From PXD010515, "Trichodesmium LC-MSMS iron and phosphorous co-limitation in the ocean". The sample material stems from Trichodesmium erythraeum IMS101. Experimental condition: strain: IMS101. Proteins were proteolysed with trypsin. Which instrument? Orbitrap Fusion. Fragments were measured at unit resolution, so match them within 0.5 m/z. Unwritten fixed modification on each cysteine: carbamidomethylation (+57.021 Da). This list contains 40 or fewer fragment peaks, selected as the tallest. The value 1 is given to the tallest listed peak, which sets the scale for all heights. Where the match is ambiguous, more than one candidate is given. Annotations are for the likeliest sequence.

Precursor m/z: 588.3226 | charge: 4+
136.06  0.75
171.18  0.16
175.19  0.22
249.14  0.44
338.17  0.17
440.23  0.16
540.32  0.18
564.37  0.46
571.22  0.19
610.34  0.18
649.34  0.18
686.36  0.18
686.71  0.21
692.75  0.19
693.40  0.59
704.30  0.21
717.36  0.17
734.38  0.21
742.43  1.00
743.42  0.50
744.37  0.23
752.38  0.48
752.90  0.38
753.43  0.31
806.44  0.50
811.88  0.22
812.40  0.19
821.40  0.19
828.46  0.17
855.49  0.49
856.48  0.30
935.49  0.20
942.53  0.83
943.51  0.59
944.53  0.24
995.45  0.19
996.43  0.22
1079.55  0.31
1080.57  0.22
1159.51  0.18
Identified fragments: 136.06 Y immonium; 175.19 y1; 249.14 a2; 540.32 y10^2+; 610.34 y5-H2O; 742.43 y7; 743.42 y7 isotope; 752.38 y14^2+; 811.88 y15-H2O^2+; 821.40 y15^2+; 855.49 y8; 856.48 y8 isotope; 942.53 y9; 943.51 y9 isotope; 1079.55 y10; 1080.57 y10 isotope
Peptide call: LYGTQFHPEVVHSIGGQVLIR
Match confidence: 90%
Theoretical neutral mass: 2349.2593 Da
Mass error: +0.8 ppm
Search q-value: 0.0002
Protein's organism: Trichodesmium erythraeum